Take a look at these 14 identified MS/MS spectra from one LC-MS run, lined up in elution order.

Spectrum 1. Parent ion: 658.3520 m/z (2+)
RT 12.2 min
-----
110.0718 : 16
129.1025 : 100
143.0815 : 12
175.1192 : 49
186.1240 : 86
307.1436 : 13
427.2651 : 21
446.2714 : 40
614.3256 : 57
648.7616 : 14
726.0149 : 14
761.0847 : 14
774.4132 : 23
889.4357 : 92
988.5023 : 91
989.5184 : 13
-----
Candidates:
- AAGKVDTIEQQR | good
Chemical formula: C54H94N18O20
Assignments: 175.1192 = y1 +R; 774.4132 = y6; 889.4357 = y7 +D; 988.5023 = y8 +V; 143.0815 = b2 +AA; 427.2651 = b5 +GKV; 614.3256 = y11-NH3^2; 186.1240 = int GK

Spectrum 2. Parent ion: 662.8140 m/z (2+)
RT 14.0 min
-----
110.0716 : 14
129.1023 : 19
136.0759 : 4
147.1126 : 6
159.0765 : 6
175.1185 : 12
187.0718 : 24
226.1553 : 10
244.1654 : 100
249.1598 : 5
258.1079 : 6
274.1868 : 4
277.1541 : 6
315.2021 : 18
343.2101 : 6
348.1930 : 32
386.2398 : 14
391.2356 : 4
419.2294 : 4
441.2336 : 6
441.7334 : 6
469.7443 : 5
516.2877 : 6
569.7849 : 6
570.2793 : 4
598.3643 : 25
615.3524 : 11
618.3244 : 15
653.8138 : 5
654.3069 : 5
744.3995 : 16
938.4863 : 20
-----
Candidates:
- DAAEGHEVLNNR | firm
Chemical formula: C53H85N19O21
Assignments: 175.1185 = y1 +R; 516.2877 = y4 +LNN; 615.3524 = y5 +V; 744.3995 = y6 +E; 441.2336 = y7^2 +H; 938.4863 = y8 +G; 469.7443 = y8^2; 569.7849 = y10^2 +AE; 187.0718 = b2 +DA; 258.1079 = b3 +A; 159.0765 = a2; 653.8138 = prec-H2O^2; 654.3069 = prec-NH3^2; 110.0716 = Imm-H; 441.7334 = y7^2 isotope

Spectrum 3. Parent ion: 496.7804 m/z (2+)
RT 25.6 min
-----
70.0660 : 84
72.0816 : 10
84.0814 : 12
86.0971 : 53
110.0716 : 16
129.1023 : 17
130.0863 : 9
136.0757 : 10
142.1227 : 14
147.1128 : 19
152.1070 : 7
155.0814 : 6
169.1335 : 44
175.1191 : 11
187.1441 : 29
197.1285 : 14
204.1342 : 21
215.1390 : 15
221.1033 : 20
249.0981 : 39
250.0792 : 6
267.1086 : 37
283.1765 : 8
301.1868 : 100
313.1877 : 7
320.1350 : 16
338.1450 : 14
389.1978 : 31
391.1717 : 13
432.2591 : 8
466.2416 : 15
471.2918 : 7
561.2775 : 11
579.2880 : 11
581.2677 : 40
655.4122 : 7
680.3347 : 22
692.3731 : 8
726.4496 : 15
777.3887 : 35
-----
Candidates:
- EHAALGLPGK | firm
Chemical formula: C44H73N13O13
Assignments: 147.1128 = y1 +K; 204.1342 = y2 +G; 301.1868 = y3 +P; 471.2918 = y5 +GL; 655.4122 = y7 +AL; 726.4496 = y8 +A; 432.2591 = y9^2 +H; 267.1086 = b2 +EH; 338.1450 = b3 +A; 579.2880 = b6 +ALG; 692.3731 = b7 +L; 129.1023 = y1-H2O; 130.0863 = y1-NH3; 283.1765 = y3-H2O; 249.0981 = b2-H2O; 320.1350 = b3-H2O; 391.1717 = b4-H2O; 561.2775 = b6-H2O; 155.0814 = int PG; 313.1877 = int AALG; 70.0660 = Imm-P; 84.0814 = Imm-K-NH3; 86.0971 = Imm-L/I; 110.0716 = Imm-H
Probably mixed in: LTPVDYQR/2 at m/z 496.26, with 175.1191 = y1; 215.1390 = b2; 466.2416 = y3; 581.2677 = y4; 680.3347 = y5; 777.3887 = y6

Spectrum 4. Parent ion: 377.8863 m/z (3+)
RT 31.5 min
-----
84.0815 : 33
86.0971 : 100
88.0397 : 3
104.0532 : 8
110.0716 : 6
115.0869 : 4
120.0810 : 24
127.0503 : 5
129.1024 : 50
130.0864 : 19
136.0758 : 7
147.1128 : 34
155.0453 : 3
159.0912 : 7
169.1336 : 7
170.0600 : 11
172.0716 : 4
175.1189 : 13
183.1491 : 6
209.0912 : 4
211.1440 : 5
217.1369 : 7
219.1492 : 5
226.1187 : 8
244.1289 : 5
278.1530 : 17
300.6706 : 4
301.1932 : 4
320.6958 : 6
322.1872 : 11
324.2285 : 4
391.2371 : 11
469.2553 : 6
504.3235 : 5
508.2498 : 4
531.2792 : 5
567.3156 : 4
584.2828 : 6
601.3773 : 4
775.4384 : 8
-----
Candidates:
- IDKSSPLLMK | firm
Chemical formula: C50H90N12O15S
Assignments: 147.1128 = y1 +K; 278.1530 = y2 +M; 391.2371 = y3 +L; 504.3235 = y4 +L; 601.3773 = y5 +P; 301.1932 = y5^2; 775.4384 = y7 +SS; 531.2792 = b5; 129.1024 = y1-H2O; 130.0864 = y1-NH3; 183.1491 = int PL-CO; 211.1440 = int PL; 244.1289 = int DK; 324.2285 = int PLL; 84.0815 = Imm-K-NH3; 86.0971 = Imm-L/I; 88.0397 = Imm-D; 104.0532 = Imm-M

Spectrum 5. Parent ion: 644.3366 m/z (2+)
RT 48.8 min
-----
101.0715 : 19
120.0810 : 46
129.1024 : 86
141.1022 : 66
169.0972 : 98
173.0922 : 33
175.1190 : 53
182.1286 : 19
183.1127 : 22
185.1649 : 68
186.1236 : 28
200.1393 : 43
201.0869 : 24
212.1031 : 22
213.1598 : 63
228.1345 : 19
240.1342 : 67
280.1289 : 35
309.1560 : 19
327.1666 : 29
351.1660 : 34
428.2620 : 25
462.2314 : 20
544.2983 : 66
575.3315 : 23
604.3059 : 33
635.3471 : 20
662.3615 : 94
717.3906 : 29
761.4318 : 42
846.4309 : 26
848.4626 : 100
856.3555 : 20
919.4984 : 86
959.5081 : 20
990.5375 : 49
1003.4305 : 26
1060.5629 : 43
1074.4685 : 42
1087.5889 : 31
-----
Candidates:
- EAPAASVSFGPVR | firm
Chemical formula: C57H90N16O18
Assignments: 175.1190 = y1 +R; 428.2620 = y4 +GPV; 575.3315 = y5 +F; 662.3615 = y6 +S; 761.4318 = y7 +V; 848.4626 = y8 +S; 919.4984 = y9 +A; 990.5375 = y10 +A; 1087.5889 = y11 +P; 544.2983 = y11^2; 201.0869 = b2 +EA; 280.1289 = b3-H2O; 351.1660 = b4-H2O; 173.0922 = a2; 141.1022 = int AP-CO; 169.0972 = int AP; 240.1342 = int APA; 327.1666 = int PAAS; 120.0810 = Imm-F

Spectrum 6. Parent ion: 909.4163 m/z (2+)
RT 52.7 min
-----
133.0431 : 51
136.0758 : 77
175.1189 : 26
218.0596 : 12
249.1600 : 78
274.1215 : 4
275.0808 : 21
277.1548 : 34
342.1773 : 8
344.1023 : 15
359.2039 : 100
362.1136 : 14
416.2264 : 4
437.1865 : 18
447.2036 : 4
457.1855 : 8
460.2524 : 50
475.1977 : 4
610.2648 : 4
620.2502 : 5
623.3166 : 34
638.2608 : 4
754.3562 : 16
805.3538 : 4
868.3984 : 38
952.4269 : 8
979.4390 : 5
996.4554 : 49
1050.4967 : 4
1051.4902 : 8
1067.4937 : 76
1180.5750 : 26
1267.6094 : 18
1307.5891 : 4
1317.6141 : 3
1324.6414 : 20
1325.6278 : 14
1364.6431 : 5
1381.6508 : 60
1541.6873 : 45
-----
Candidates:
- YLC(+57.02)GGSLAQNMYTPSR | firm
Chemical formula: C77H120N22O25S2
Assignments: 175.1189 = y1 +R; 359.2039 = y3 +PS; 460.2524 = y4 +T; 623.3166 = y5 +Y; 754.3562 = y6 +M; 868.3984 = y7 +N; 996.4554 = y8 +Q; 1067.4937 = y9 +A; 1180.5750 = y10 +L; 1267.6094 = y11 +S; 1324.6414 = y12 +G; 1381.6508 = y13 +G; 1541.6873 = y14 +C(+57.02); 277.1548 = b2 +YL; 437.1865 = b3 +C(+57.02); 638.2608 = b6 +GGS; 342.1773 = y3-NH3; 979.4390 = y8-NH3; 620.2502 = b6-H2O; 249.1600 = a2; 610.2648 = a6; 218.0596 = int C(+57.02)G; 274.1215 = int LC(+57.02); 275.0808 = int C(+57.02)GG; 362.1136 = int C(+57.02)GGS; 133.0431 = Imm-C(cam); 136.0758 = Imm-Y

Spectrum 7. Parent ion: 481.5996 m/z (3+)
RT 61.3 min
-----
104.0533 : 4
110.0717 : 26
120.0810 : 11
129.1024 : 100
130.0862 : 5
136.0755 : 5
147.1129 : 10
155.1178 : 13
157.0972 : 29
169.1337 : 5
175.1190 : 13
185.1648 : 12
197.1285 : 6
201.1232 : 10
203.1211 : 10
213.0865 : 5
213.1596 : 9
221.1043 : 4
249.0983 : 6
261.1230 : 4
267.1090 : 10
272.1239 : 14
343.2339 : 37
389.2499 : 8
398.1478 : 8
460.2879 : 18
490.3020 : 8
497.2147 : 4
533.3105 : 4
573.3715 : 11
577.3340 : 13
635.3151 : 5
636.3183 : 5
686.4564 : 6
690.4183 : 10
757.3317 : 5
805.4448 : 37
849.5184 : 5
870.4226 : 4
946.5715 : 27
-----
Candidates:
- VMEHPYLLATLR | firm
Chemical formula: C66H107N17O17S
Assignments: 175.1190 = y1 +R; 389.2499 = y3 +TL; 460.2879 = y4 +A; 573.3715 = y5 +L; 686.4564 = y6 +L; 849.5184 = y7 +Y; 946.5715 = y8 +P; 497.2147 = b4; 757.3317 = b6 +PY; 870.4226 = b7 +L; 533.3105 = y9-H2O^2; 203.1211 = a2; 398.1478 = int MEH; 104.0533 = Imm-M; 110.0717 = Imm-H; 136.0755 = Imm-Y

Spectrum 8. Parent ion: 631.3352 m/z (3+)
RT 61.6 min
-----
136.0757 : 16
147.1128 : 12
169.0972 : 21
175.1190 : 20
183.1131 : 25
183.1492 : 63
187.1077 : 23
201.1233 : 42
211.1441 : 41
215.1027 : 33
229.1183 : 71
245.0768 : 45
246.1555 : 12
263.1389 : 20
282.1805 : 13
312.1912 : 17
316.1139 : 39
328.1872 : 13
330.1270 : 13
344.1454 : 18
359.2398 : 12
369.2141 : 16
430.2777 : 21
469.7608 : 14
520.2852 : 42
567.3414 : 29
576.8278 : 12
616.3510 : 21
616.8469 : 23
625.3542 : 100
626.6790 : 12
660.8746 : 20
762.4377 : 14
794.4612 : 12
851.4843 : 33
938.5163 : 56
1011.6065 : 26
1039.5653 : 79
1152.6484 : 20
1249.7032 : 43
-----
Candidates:
- LDVDEAPLTSGNLHALAR | firm
Chemical formula: C81H134N24O28
Assignments: 175.1190 = y1 +R; 246.1555 = y2 +A; 359.2398 = y3 +L; 430.2777 = y4 +A; 567.3414 = y5 +H; 794.4612 = y7 +NL; 851.4843 = y8 +G; 938.5163 = y9 +S; 469.7608 = y9^2; 1039.5653 = y10 +T; 520.2852 = y10^2; 1152.6484 = y11 +L; 576.8278 = y11^2; 1249.7032 = y12 +P; 625.3542 = y12^2; 660.8746 = y13^2 +A; 229.1183 = b2 +LD; 328.1872 = b3 +V; 616.3510 = y12-H2O^2; 616.8469 = y12-NH3^2; 201.1233 = a2; 169.0972 = int AP; 183.1492 = int PL-CO; 187.1077 = int DV-CO; 211.1441 = int PL; 215.1027 = int DV; 245.0768 = int DE; 282.1805 = int APL; 312.1912 = int PLT; 316.1139 = int DEA; 330.1270 = int DVD; 344.1454 = int VDE

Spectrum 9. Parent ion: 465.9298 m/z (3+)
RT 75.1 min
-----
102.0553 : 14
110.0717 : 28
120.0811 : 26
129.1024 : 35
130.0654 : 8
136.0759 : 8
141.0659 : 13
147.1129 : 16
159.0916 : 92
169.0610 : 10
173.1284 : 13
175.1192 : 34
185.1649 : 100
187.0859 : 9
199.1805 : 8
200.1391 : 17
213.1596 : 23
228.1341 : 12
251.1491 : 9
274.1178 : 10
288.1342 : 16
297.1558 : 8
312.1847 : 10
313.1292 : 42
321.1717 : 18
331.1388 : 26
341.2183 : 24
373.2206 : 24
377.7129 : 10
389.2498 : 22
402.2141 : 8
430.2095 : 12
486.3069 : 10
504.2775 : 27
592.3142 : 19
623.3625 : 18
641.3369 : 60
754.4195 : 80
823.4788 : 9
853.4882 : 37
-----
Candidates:
- VLGSWVLHDLTR | firm
Chemical formula: C64H102N18O17
Assignments: 175.1192 = y1 +R; 389.2498 = y3 +LT; 504.2775 = y4 +D; 641.3369 = y5 +H; 321.1717 = y5^2; 754.4195 = y6 +L; 377.7129 = y6^2; 853.4882 = y7 +V; 592.3142 = y10^2 +GSW; 213.1596 = b2 +VL; 185.1649 = a2; 251.1491 = int LH; 274.1178 = int SW; 313.1292 = int GSW-H2O; 331.1388 = int GSW; 430.2095 = int GSWV; 110.0717 = Imm-H; 159.0916 = Imm-W
Probably mixed in: NLLVPGVEGGVTVHIPTR/4 at m/z 465.27, with 228.1341 = b2; 341.2183 = b3; 373.2206 = y3; 486.3069 = y4; 623.3625 = y5; 823.4788 = y7

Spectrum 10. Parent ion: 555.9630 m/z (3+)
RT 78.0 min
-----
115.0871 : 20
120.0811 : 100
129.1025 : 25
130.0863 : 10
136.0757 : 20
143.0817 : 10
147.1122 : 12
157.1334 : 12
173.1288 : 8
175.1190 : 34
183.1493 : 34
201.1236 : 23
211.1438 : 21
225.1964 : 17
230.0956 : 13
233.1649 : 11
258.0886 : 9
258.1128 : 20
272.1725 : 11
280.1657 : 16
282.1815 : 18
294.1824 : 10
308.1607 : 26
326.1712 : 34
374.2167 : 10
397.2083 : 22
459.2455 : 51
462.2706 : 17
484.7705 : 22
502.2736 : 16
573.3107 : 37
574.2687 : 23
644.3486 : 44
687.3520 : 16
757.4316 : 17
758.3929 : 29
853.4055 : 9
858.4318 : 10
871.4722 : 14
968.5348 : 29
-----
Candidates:
- ATFQLNSFLAAQQAR | good
Chemical formula: C74H116N22O22
Assignments: 175.1190 = y1 +R; 374.2167 = y3 +QA; 502.2736 = y4 +Q; 573.3107 = y5 +A; 644.3486 = y6 +A; 757.4316 = y7 +L; 120.0811 = Imm-F

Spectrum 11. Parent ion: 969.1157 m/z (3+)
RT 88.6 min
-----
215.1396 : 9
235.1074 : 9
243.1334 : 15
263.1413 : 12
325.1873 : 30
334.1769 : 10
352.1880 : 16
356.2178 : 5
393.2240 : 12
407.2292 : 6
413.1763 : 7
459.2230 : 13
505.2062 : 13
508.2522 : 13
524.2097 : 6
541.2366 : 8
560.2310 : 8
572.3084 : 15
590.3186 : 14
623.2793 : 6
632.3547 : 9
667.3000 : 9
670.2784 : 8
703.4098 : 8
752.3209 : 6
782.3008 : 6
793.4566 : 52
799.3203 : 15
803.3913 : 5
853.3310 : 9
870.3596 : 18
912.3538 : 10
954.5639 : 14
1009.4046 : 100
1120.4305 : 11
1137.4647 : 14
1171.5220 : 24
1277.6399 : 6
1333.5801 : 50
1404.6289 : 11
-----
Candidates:
- ELLSFLPSNNQEEAPVQPC(+57.02)EDDAFR | firm
Chemical formula: C125H189N33O45S
Assignments: 393.2240 = y3 +AFR; 508.2522 = y4 +D; 623.2793 = y5 +D; 752.3209 = y6 +E; 912.3538 = y7 +C(+57.02); 1009.4046 = y8 +P; 505.2062 = y8^2; 1137.4647 = y9 +Q; 1333.5801 = y11 +PV; 667.3000 = y11^2; 1404.6289 = y12 +A; 243.1334 = b2 +EL; 356.2178 = b3 +L; 590.3186 = b5 +SF; 703.4098 = b6 +L; 1120.4305 = y9-NH3; 560.2310 = y9-H2O^2; 572.3084 = b5-H2O; 215.1396 = a2; 235.1074 = int SF; 325.1873 = int PVQ; 413.1763 = int PSNN; 541.2366 = int PSNNQ; 670.2784 = int PSNNQE

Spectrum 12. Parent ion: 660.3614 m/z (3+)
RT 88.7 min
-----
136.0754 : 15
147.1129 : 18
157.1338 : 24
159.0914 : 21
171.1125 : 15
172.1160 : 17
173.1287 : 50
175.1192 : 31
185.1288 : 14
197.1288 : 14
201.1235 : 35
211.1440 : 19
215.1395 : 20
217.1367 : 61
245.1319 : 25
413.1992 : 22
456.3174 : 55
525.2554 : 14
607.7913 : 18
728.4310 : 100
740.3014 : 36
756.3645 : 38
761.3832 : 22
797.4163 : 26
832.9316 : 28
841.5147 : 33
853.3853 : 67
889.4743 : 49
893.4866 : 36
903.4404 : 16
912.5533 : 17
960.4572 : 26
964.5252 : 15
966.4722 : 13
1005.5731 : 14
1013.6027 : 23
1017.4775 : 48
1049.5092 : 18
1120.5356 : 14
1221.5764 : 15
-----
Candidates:
- MDIHENILTAIGNTPLVK | good
Chemical formula: C87H147N23O27S
Assignments: 147.1129 = y1 +K; 456.3174 = y4 +PLV; 728.4310 = y7 +GNT; 841.5147 = y8 +I; 912.5533 = y9 +A; 1013.6027 = y10 +T; 740.3014 = b6; 853.3853 = b7 +I; 966.4722 = b8 +L; 1049.5092 = b9-H2O; 525.2554 = b9-H2O^2; 1120.5356 = b10-H2O

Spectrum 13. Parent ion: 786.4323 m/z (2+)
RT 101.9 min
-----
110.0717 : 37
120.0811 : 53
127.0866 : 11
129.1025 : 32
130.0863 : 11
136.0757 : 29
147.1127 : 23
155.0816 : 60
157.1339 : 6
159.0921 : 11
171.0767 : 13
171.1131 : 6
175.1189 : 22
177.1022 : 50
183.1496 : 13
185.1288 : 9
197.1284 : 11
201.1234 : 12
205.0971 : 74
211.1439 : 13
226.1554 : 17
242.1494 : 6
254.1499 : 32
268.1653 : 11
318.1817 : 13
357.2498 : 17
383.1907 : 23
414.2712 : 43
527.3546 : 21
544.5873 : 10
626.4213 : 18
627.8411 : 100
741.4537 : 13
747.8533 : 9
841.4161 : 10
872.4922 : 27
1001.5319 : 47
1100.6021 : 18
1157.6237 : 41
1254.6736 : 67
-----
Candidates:
- GFLPGVEMDVLGPLK | firm
Chemical formula: C73H118N16O20S
Assignments: 147.1127 = y1 +K; 357.2498 = y3 +PL; 414.2712 = y4 +G; 527.3546 = y5 +L; 626.4213 = y6 +V; 741.4537 = y7 +D; 872.4922 = y8 +M; 1001.5319 = y9 +E; 1100.6021 = y10 +V; 1157.6237 = y11 +G; 1254.6736 = y12 +P; 627.8411 = y12^2; 205.0971 = b2 +GF; 318.1817 = b3 +L; 129.1025 = y1-H2O; 130.0863 = y1-NH3; 177.1022 = a2; 127.0866 = int PG-CO; 155.0816 = int PG; 171.1131 = int LG; 183.1496 = int LP-CO; 211.1439 = int LP; 254.1499 = int PGV; 268.1653 = int LPG; 383.1907 = int PGVE; 120.0811 = Imm-F

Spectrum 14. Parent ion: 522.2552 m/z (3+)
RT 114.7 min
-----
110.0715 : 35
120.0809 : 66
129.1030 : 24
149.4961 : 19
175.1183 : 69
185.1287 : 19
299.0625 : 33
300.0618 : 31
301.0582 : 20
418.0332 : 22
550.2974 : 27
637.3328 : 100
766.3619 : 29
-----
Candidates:
- ADDALAELESFLDR | good
Chemical formula: C67H105N17O26
Assignments: 175.1183 = y1 +R; 550.2974 = y4 +FLD; 637.3328 = y5 +S; 766.3619 = y6 +E; 185.1287 = int AL; 120.0809 = Imm-F

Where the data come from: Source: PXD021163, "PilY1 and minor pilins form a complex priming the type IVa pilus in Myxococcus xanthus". Organism: Myxococcus xanthus DK 1622. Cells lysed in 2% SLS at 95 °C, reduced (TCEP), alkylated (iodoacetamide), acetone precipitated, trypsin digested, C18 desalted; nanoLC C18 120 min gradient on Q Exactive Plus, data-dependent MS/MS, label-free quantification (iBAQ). Sample conditions: strain: DK1622 derivative. Peptides were produced with trypsin as the protease.